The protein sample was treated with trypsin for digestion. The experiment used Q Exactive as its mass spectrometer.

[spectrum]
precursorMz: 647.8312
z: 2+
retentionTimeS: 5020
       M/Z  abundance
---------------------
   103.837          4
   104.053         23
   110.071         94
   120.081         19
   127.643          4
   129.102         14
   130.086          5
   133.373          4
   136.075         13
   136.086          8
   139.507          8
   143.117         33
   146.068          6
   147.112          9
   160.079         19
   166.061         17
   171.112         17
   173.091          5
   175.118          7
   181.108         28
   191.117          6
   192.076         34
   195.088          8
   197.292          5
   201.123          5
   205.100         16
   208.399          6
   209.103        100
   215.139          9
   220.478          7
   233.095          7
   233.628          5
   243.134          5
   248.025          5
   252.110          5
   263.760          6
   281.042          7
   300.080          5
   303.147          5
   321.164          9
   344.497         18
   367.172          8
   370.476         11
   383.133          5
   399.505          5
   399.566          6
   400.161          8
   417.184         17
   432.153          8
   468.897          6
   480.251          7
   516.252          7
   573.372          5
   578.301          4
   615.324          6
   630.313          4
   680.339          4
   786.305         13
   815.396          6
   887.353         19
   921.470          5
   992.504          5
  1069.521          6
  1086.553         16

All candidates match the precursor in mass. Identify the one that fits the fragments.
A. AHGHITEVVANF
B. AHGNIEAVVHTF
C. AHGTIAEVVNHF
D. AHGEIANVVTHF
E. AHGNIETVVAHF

Option C, AHGTIAEVVNHF. Matched b and y fragment ions: 2 for A, 2 for B, 11 for C, 4 for D and 5 for E.

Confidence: 0.99
Fragment matches: imm. H (110.071), imm. F (120.081), a2 (181.108), internal HG (195.088), b2 (209.103), internal TI (215.139), internal NH (252.110), y2 (303.147), b4 (367.172), y3-NH3 (400.161), y3 (417.184), b5 (480.251), y4 (516.252), y5 (615.324), b7 (680.339), y7 (815.396), b10 (992.504), y10-NH3 (1069.521), y10 (1086.553)